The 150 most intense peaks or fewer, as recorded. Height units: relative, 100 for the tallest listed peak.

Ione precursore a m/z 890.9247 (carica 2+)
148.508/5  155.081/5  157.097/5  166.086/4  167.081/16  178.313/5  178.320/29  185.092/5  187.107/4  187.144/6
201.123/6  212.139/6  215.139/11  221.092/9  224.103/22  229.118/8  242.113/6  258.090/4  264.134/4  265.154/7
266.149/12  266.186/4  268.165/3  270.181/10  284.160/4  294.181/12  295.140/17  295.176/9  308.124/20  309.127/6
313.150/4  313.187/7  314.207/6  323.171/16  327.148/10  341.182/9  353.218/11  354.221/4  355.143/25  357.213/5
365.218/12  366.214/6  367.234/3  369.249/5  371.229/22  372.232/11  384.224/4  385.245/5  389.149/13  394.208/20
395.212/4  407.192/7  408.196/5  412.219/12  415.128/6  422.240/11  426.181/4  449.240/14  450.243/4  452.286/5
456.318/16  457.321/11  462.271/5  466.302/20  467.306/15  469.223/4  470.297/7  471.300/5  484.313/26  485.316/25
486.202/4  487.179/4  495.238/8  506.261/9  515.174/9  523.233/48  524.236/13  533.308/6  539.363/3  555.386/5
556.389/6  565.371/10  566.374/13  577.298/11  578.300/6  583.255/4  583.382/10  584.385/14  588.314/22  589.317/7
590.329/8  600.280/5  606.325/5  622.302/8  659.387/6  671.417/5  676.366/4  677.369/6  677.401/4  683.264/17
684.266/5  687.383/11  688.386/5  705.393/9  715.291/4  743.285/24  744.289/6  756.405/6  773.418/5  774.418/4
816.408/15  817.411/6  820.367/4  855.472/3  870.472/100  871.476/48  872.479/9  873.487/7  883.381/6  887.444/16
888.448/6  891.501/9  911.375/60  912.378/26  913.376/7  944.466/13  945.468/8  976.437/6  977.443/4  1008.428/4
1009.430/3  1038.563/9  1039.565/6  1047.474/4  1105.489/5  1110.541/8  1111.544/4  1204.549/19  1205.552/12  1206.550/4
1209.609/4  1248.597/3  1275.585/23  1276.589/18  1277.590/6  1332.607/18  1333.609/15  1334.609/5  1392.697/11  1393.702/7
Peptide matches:
1. VEC(cam)PPC(cam)PAPPVAGPSVF, secure
PTMs: carbamidomethylation on C3 and carbamidomethylation on C6
Intensity explained: 49%
Bond coverage: 13 of 16
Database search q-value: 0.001
Protein's organism: Homo sapiens
Measured neutral mass: 1779.835 Da
Order not shown by the fragments: V1-E2, P7-A8, P14-S15
Ion assignments: 166.086 y1, 201.123 a2, 224.103 internal GPS-H2O, 229.118 b2, 242.113 internal GPS, 265.154 y2, 266.149 internal PAP, 268.165 internal PVA, 284.160 internal PSV, 294.181 internal PPV, 313.150 internal AGPS, 341.182 internal GPSV, 355.143 internal C(cam)PP, 365.218 internal APPV, 389.149 b3, 422.240 internal PPVAG, 426.181 internal PC(cam)PA, 449.240 y4, 450.243 y4 M+1, 462.271 internal PAPPV, 486.202 b4, 506.261 y5, 515.174 internal C(cam)PPC(cam), 523.233 internal PPC(cam)PA, 524.236 internal PPC(cam)PA M+1, 533.308 internal PAPPVA, 577.298 y6, 578.300 y6 M+1, 583.255 b5, 676.366 y7, 715.291 a6, 743.285 b6, 744.289 b6 M+1, 773.418 y8, 774.418 y8 M+1, 870.472 y9, 871.476 y9 M+1, 872.479 y9 M+2, 873.487 y9 M+3, 883.381 a8, 911.375 b8, 912.378 b8 M+1, 913.376 b8 M+2, 1008.428 b9, 1009.430 b9 M+1, 1038.563 y11, 1039.565 y11 M+1, 1105.489 b10, 1204.549 b11, 1205.552 b11 M+1, 1206.550 b11 M+2, 1275.585 b12, 1276.589 b12 M+1, 1277.590 b12 M+2, 1332.607 b13, 1333.609 b13 M+1, 1334.609 b13 M+2, 1392.697 y14, 1393.702 y14 M+1

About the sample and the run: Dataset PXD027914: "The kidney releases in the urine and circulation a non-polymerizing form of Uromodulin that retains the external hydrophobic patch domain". The sample derives from Homo sapiens. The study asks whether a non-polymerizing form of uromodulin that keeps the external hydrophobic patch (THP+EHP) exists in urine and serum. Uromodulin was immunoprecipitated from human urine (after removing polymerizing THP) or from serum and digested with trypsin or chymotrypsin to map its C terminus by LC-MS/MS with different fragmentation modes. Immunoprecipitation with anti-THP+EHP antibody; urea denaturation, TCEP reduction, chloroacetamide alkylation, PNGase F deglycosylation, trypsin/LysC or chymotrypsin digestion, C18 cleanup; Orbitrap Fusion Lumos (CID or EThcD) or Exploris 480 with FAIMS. The sample: method: Orbitrap Fusion Lumos, chymotrypsin digest, EThcD. The protein sample was treated with chymotrypsin for digestion. Fragmentation by HCD.